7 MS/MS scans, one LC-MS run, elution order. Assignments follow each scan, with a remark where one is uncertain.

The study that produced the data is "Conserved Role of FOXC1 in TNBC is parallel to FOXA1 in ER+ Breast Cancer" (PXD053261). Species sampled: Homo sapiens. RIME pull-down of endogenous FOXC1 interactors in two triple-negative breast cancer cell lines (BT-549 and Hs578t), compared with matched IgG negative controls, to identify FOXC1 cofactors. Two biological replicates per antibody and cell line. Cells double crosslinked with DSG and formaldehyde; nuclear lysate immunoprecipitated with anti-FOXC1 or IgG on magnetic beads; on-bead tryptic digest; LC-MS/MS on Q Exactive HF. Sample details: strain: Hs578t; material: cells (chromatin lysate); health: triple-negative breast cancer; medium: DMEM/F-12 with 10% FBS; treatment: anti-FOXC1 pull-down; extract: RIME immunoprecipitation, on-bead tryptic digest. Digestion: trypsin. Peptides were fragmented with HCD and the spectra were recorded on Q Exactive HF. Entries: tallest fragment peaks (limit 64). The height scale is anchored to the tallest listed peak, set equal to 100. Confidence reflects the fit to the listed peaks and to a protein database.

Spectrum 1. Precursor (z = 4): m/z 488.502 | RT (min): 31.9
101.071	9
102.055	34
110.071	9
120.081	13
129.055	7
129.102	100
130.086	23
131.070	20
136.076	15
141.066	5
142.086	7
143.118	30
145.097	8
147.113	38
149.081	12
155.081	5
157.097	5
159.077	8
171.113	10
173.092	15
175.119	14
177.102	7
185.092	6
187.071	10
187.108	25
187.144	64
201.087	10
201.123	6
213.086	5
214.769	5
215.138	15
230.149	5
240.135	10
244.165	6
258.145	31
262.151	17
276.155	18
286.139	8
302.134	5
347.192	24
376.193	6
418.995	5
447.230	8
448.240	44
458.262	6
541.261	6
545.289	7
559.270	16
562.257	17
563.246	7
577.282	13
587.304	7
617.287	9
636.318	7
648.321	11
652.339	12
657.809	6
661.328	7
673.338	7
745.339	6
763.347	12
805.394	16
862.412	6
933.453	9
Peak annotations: 147.113 = y1, 276.155 = y2, 347.192 = y3, 448.240 = y4, 577.282 = y5, 648.321 = y6, 763.347 = y7, 862.412 = y8, 933.453 = y9, 215.138 = b2, 201.123 = b3 2+, 458.262 = b4, 587.304 = b5, 545.289 = b10 2+, 652.339 = b12 2+, 129.102 = y1-H2O, 130.086 = y1-NH3, 258.145 = y2-H2O, 559.270 = y5-H2O, 745.339 = y7-H2O, 187.144 = a2, 143.118 = internal AV-CO, 145.097 = internal TA-CO, 155.081 = internal TA-H2O, 159.077 = internal GE-CO, 171.113 = internal AV, 173.092 = internal TA, 187.071 = internal GE, 201.087 = internal AE, 230.149 = internal TK, 286.139 = internal AVD, 302.134 = internal AET, 102.055 = E immonium
Candidate: TLK[+58.0055]GETTTKAVDAETAEK (low); TLKGETTTK[+58.0055]AVDAETAEK (very low)
Measured neutral mass: 1949.979 Da

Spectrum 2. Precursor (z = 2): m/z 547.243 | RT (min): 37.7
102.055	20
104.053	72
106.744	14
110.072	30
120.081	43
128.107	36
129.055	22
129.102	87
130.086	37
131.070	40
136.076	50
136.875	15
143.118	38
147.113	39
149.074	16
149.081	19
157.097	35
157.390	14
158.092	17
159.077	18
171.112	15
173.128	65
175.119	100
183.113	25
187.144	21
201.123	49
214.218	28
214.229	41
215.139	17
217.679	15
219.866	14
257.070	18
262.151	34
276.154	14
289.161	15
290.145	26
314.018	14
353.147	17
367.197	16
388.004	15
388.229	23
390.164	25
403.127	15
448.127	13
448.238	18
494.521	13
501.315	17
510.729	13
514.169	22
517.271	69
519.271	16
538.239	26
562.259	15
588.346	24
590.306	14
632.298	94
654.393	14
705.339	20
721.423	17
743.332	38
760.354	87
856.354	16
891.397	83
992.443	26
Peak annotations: 175.119 = y1, 290.145 = y2, 517.271 = y4, 632.298 = y5, 760.354 = y6, 891.397 = y7, 158.092 = y1-NH3, 743.332 = y6-NH3, 538.239 = prec-H2O 2+, 104.053 = M immonium
Candidate: MAMQN[+0.9840]LNDR (high)
PTMs: deamidation on N5; Backbone bonds with an ion: 6 of 8; Measured neutral mass: 1092.471 Da

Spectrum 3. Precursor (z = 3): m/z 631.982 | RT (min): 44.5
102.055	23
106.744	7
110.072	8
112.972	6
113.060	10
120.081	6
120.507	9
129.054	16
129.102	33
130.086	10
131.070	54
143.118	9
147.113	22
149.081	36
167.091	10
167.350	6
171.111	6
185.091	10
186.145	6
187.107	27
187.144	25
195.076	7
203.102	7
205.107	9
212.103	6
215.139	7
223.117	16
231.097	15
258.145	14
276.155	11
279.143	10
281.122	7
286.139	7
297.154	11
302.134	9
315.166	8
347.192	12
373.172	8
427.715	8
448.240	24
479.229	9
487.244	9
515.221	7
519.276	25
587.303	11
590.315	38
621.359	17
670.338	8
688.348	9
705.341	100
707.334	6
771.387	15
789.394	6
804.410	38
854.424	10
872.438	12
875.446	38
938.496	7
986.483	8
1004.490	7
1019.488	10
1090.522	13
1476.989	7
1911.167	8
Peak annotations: 147.113 = y1, 276.155 = y2, 347.192 = y3, 448.240 = y4, 519.276 = y5, 590.315 = y6, 705.341 = y7, 804.410 = y8, 875.446 = y9, 1004.490 = y10, 215.139 = b2, 587.303 = b5, 688.348 = b6, 789.394 = b7, 1019.488 = b9, 1090.522 = b10, 129.102 = y1-H2O, 130.086 = y1-NH3, 258.145 = y2-H2O, 986.483 = y10-H2O, 670.338 = b6-H2O, 771.387 = b7-H2O, 872.438 = b8-H2O, 187.144 = a2, 143.118 = internal AV-CO, 171.111 = internal AV, 185.091 = internal TT-H2O, 203.102 = internal TT, 231.097 = internal ET, 286.139 = internal AVD, 302.134 = internal TEA, 315.166 = internal AATA, 373.172 = internal K[+58.0055]GE, 102.055 = E immonium
Candidate: TLK[+58.0055]GETTTEAVDAATAEK (moderate)
Measured neutral mass: 1892.924 Da

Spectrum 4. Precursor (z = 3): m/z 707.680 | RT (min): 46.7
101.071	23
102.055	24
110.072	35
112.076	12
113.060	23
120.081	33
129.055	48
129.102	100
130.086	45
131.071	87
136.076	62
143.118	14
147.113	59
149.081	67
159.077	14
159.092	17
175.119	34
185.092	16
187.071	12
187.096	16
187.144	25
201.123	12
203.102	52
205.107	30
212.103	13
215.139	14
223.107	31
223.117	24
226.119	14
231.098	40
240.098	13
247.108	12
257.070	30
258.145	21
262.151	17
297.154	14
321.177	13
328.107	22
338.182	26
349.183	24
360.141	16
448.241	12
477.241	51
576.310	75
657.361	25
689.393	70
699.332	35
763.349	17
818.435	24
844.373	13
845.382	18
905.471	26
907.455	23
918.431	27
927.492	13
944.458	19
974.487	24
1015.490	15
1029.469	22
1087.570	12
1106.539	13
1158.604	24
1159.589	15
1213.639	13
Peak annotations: 175.119 = y1, 262.151 = y2, 349.183 = y3, 477.241 = y4, 576.310 = y5, 689.393 = y6, 818.435 = y7, 905.471 = y8, 1106.539 = y10, 231.098 = b2, 360.141 = b3, 845.382 = b7, 944.458 = b8, 1015.490 = b9, 203.102 = a2, 258.145 = internal VAS, 101.071 = Q immonium, 102.055 = E immonium
Candidate: TEELN[+0.9840]KEVASNSELVQSSR (high)
PTMs: deamidation on N5; Backbone bonds with an ion: 13 of 18; Measured neutral mass: 2120.018 Da

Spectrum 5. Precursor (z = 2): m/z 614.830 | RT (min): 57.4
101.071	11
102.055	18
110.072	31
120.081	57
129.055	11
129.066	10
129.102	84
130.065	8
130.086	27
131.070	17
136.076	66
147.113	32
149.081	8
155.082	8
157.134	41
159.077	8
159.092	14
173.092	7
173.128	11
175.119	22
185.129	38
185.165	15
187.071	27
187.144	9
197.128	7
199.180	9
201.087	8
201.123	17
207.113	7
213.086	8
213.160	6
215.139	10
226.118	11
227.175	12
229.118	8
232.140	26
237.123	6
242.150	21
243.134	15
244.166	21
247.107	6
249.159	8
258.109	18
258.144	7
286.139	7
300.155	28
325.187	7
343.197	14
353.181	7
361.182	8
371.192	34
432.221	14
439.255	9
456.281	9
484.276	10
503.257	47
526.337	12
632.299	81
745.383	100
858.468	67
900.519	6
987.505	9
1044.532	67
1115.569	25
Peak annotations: 147.113 = y1, 745.383 = y7, 858.468 = y8, 987.505 = y9, 242.150 = b2, 371.192 = b3, 484.276 = b4, 129.102 = y1-H2O, 130.086 = y1-NH3, 258.144 = y2-NH3, 353.181 = b3-H2O, 101.071 = a1, 343.197 = a3, 456.281 = a4, 102.055 = E immonium
Candidate: QLQ[+0.9840]LAQEAAQK (low); Q[+0.9840]LQLAQEAAQK (very low)
Measured neutral mass: 1227.645 Da

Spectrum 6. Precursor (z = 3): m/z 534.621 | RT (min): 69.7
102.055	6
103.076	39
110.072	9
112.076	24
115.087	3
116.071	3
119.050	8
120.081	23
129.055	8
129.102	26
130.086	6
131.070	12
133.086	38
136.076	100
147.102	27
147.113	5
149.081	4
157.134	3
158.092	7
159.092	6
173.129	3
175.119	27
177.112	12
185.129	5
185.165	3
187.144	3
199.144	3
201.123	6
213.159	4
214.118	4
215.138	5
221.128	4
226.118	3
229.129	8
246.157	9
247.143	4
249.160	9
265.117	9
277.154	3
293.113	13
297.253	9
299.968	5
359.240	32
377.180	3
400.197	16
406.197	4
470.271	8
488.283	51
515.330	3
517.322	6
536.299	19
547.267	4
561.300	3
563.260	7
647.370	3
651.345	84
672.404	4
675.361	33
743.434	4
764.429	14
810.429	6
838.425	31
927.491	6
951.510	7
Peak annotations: 175.119 = y1, 246.157 = y2, 359.240 = y3, 488.283 = y4, 651.345 = y5, 764.429 = y6, 927.491 = y7, 675.361 = b5, 838.425 = b6, 951.510 = b7, 158.092 = y1-NH3, 229.129 = y2-NH3, 470.271 = y4-H2O, 647.370 = a5, 810.429 = a6, 157.134 = internal IA-CO, 185.129 = internal IA, 214.118 = internal GK[+27.9949], 249.160 = internal YL-CO, 265.117 = internal YE-CO, 277.154 = internal YL, 293.113 = internal YE, 377.180 = internal GK[+27.9949]Y, 400.197 = internal WGK[+27.9949], 406.197 = internal LYE, 547.267 = internal FWGK[+27.9949], 563.260 = internal WGK[+27.9949]Y, 102.055 = E immonium, 120.081 = F immonium, 136.076 = Y immonium, 159.092 = W immonium
Candidate: KFWGK[+27.9949]YLYEIAR (moderate); K[+27.9949]FWGKYLYEIAR (very low)
Measured neutral mass: 1600.841 Da

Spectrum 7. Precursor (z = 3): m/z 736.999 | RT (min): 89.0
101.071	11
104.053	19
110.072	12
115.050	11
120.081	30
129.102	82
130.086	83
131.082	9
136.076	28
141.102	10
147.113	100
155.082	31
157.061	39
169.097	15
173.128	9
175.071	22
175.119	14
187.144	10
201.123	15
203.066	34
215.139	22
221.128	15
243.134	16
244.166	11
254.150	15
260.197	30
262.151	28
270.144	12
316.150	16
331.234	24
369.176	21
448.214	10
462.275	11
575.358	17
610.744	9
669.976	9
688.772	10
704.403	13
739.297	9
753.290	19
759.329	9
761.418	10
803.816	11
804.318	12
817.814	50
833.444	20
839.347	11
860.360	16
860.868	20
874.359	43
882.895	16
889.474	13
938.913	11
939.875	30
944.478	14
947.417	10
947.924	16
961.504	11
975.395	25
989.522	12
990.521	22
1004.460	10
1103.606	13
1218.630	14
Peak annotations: 147.113 = y1, 260.197 = y2, 331.234 = y3, 462.275 = y4, 575.358 = y5, 704.403 = y6, 833.444 = y7, 961.504 = y8, 882.895 = y14 2+, 947.417 = y15 2+, 203.066 = b2, 316.150 = b3, 129.102 = y1-H2O, 130.086 = y1-NH3, 944.478 = y8-NH3, 938.913 = y15-NH3 2+, 175.071 = a2, 101.071 = Q immonium, 104.053 = M immonium, 136.076 = Y immonium, 947.924 = y15 2+ isotope
Candidate: SDLEMQYETLQEELMALK plus a potassium ion in place of a proton (+37.956 Da), site not determined (high)
Measured neutral mass: 2207.975 Da